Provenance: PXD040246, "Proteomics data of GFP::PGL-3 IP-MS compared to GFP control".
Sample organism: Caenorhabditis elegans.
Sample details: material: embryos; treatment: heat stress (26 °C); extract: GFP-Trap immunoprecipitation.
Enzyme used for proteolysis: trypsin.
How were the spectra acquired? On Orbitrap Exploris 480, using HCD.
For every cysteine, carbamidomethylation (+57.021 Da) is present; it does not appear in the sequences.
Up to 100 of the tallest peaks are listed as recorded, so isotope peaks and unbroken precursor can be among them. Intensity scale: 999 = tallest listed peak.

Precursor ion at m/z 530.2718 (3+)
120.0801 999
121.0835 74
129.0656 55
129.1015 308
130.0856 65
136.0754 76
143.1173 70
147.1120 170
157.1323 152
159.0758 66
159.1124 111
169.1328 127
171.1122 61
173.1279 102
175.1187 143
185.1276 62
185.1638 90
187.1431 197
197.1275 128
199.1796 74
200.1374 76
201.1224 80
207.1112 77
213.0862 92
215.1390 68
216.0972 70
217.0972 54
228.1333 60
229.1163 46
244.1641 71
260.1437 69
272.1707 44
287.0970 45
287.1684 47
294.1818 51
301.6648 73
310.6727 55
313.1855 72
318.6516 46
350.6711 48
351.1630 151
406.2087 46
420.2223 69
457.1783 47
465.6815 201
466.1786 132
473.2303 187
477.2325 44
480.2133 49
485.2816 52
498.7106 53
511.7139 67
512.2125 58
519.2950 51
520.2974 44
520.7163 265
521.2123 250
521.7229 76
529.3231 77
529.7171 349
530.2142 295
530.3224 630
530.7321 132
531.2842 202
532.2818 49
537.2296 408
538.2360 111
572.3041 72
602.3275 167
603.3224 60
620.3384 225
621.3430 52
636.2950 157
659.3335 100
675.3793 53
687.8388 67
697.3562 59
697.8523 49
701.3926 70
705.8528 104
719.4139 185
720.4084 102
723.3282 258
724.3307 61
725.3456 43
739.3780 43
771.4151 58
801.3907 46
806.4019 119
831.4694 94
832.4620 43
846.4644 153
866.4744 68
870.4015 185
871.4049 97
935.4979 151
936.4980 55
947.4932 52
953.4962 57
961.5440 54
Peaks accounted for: 120.0801: immonium F, 537.2296: y5, 129.1015: y1-H2O, 723.3282: y7, 620.3384: b6, 473.2303: y5-CH4SO, 719.4139: b7, 870.4015: y8, 147.1120: y1, 602.3275: b6-H2O, 636.2950: y6, 351.1630: y3, 935.4979: b9-H2O, 197.1275: b2, 169.1328: a2, 806.4019: y8-CH4SO, 538.2360: y5+i, 173.1279: TV-CO internal, 659.3335: y7-CH4SO, 871.4049: y8+i, 201.1224: TV internal, 121.0835: immonium F+i, 572.3041: y6-CH4SO, 701.3926: b7-H2O, 420.2223: PPPQ internal, 866.4744: b8, 687.8388: y13-H2O(2+), 130.0856: y1-NH3, 724.3307: y7+i, 603.3224: b6-NH3, 953.4962: b9, 936.4980: b9-H2O+i, 621.3430: b6+i, 519.2950: b5, 294.1818: b3, 480.2133: y4, 287.1684: y3-CH4SO, 318.6516: y6(2+)
Interpretation: VPPPQTVFSVGEM[Oxidation]GK
Match confidence: very strong
Formula: C71H113N17O22S
Monoisotopic mass: 1587.7967 Da
Bonds covered: 11 of 14
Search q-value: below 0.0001
Protein match: C2H2-type domain-containing protein (CELE_Y14H12B.1, H2L064)
Residues: 159-173
Residues whose order the peaks leave open: V1-P2, P4-Q5, M13-G14